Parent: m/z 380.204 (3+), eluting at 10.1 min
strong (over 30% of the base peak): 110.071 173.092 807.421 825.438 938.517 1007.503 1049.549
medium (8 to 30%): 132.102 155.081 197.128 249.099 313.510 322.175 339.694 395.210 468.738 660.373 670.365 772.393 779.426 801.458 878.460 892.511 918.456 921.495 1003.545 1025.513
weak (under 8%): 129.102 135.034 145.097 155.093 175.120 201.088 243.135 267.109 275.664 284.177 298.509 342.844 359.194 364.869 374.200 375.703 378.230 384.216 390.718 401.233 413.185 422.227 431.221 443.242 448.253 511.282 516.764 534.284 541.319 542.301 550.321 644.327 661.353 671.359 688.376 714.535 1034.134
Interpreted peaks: {"y7+": 938.52, "Imm-H": 110.07, "b8+": 1007.50, "y8-H2O+": 1049.55, "a2+": 173.09, "b7+": 878.46, "y6+": 801.46, "y7-NH3+": 921.50, "internal EH-H2O": 249.10, "y1+": 132.10, "y7+++": 313.51, "y8++": 534.28, "b7-NH3++": 431.22, "internal HQR": 422.23, "y6++": 401.23, "internal RKQE": 542.30, "b2+": 201.09, "internal EH": 267.11, "y2-H2O+": 243.14, "internal QRKQ": 541.32, "internal HQRK": 550.32, "b6++": 375.70, "prec-H2O+++": 374.20}
Plausible peptides:
1. AEHQRKQEI (prob. 0.99)
Calculated monoisotopic mass: 1137.5891 Da
Bonds covered: 6 of 8
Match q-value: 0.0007
Protein match: Epidermal growth factor receptor kinase substrate 8 (EPS8, Q12929)
Position in protein: 464-472
Organism: Homo sapiens
Measured neutral mass: 1137.590 Da
Stretches of unproven order: Q4-K6

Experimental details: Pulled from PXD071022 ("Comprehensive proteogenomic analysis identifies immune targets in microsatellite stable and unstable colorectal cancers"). The biological material was derived from Homo sapiens. Sample details: material: primary tumor tissue (colon); clinical group: colorectal adenocarcinoma; extract: HLA class I peptides (W6/32 immunoprecipitation). The spectra come from peptides that were not subjected to protease digestion. Recorded on Orbitrap Ascend.